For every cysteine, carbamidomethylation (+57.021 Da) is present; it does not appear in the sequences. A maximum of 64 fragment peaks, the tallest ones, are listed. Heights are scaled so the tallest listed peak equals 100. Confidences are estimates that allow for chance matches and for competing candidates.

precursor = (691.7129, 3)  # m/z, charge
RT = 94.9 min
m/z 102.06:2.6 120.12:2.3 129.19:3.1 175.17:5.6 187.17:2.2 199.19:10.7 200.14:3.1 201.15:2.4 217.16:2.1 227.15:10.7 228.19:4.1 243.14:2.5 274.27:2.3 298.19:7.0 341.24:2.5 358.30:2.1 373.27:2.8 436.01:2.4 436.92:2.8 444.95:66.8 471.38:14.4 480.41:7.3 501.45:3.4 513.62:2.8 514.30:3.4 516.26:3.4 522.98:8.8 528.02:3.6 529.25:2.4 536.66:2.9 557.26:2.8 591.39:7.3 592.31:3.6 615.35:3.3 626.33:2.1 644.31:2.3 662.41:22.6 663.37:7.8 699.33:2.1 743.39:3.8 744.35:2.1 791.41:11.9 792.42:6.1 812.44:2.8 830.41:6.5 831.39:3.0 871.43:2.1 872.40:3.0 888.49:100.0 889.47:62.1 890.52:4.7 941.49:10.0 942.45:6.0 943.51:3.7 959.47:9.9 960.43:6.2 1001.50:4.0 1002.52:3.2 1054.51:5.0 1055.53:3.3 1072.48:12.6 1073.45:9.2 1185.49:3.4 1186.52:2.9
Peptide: LEKGESVESLIPEAFAVVR
P(correct): 50%
Other possibilities: IEKGESVESLIPEAFAVVR (prob. 50%)
Neutral mass: 2072.117 Da
Peak labels, assuming the first: 120.12 = immonium F, 175.17 = y1, 187.17 = y3 2+, 243.14 = b2, 274.27 = y2, 373.27 = y3, 444.95 = y8 2+, 471.38 = b9-H2O 2+, 480.41 = b9 2+, 501.45 = y9 2+, 557.26 = b5, 591.39 = y5, 626.33 = b6-H2O, 644.31 = b6, 662.41 = y6, 663.37 = y6 isotope, 743.39 = b7, 744.35 = b7 isotope, 791.41 = y7, 792.42 = y7 isotope, 871.43 = y8-NH3, 872.40 = b8, 888.49 = y8, 889.47 = y8 isotope, 959.47 = b9, 960.43 = b9 isotope, 1001.50 = y9, 1002.52 = y9 isotope, 1054.51 = b10-H2O, 1072.48 = b10, 1073.45 = b10 isotope

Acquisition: The proteins were cleaved with trypsin. The experiment used Orbitrap Fusion Lumos as its mass spectrometer. MS2 resolution: low (0.5 m/z tolerance).